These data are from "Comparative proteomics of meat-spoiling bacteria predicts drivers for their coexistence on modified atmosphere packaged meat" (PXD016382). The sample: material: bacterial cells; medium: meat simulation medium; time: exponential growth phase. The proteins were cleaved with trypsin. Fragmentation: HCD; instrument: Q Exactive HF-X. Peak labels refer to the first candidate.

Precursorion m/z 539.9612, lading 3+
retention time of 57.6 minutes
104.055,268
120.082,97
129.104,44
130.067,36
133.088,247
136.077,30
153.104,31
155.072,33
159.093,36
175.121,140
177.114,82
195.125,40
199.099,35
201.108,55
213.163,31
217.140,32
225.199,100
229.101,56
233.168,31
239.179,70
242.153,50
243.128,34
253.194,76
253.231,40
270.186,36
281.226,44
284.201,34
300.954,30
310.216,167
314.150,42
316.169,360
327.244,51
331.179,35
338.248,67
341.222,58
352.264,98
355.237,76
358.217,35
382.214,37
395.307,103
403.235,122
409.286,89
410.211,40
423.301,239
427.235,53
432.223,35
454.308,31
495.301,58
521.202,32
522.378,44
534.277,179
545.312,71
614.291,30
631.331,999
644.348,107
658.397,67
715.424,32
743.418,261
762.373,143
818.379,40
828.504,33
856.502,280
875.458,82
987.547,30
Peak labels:
m/z 175.121: y1
m/z 403.235: y3
m/z 534.277: y4
m/z 631.331: y5
m/z 316.169: y5^2
m/z 762.373: y6
m/z 875.458: y7
m/z 644.348: b5
m/z 743.418: b6
m/z 856.502: b7
m/z 987.547: b8
m/z 715.424: a6
m/z 828.504: a7
m/z 201.108: internal MP-CO
m/z 213.163: internal VL
m/z 229.101: internal MP
m/z 104.055: imm(M)
m/z 159.093: imm(W)
Leading candidate: KSLEWVLMPMVER
Confidence: confident
Mods: none | Calculated mass: 1616.8419 Da | Precursor error: +12.3 ppm | Bonds covered: 7 of 12 | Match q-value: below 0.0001 | Protein match: Protein translocase subunit SecA (secA, A0AB35G0V7) | Residues: 639-651 | Organism: Leuconostoc gelidum | Order taken from the database: K1-W5, V11-E12